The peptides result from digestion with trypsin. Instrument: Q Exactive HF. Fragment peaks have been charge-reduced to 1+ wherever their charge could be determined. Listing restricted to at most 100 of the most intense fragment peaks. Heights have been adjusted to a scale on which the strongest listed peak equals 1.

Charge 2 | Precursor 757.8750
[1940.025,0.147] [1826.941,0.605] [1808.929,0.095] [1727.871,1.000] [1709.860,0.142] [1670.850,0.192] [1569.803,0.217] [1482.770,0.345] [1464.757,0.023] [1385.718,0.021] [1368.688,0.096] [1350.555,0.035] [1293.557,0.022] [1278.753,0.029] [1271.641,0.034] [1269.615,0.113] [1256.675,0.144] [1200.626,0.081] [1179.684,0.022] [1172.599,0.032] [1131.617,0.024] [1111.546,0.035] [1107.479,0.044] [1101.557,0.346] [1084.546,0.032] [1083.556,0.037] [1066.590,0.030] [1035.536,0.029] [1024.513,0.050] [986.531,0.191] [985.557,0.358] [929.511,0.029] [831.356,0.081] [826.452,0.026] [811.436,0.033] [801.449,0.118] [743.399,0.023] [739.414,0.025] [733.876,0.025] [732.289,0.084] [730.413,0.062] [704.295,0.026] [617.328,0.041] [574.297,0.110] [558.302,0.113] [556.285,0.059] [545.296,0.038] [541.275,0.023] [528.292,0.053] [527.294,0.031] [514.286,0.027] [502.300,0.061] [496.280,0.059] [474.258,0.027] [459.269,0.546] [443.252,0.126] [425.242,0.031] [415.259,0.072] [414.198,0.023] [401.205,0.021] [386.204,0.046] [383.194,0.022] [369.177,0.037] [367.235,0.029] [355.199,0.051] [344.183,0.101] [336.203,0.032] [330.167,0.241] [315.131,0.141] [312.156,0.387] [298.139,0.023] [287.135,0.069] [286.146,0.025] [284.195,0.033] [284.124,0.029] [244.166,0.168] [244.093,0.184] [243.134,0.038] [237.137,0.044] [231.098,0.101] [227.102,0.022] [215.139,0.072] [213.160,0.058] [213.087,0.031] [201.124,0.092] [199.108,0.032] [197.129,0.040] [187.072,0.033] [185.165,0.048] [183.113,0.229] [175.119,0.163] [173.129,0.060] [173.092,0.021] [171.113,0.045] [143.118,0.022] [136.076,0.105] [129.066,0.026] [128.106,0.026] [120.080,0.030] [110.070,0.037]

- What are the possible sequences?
  AGDAVDGQALDEVVR
Match confidence: 99%
Lower-ranked matches: none in contention

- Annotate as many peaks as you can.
  b2 at 129.066; y1 at 175.119; b3 at 244.093; a4 at 287.135; b4 at 315.131; a5 at 386.204; b5 at 414.198; y4 at 502.300; y5 at 617.328; y6 at 730.413; y7 at 801.449; y8 at 929.511; y9 at 986.531; y10-18 at 1083.556; y10 at 1101.557; y11 at 1200.626; y13-18 at 1368.688

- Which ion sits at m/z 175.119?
  The peak at m/z 175.119 is the ion y1, which here means the last residue (R), charge 1+.

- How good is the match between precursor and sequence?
  Calculated m/z: 757.8759; error: -1.2 ppm.

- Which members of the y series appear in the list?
  y1, y4, y5, y6, y7, y8, y9, y10 and y11.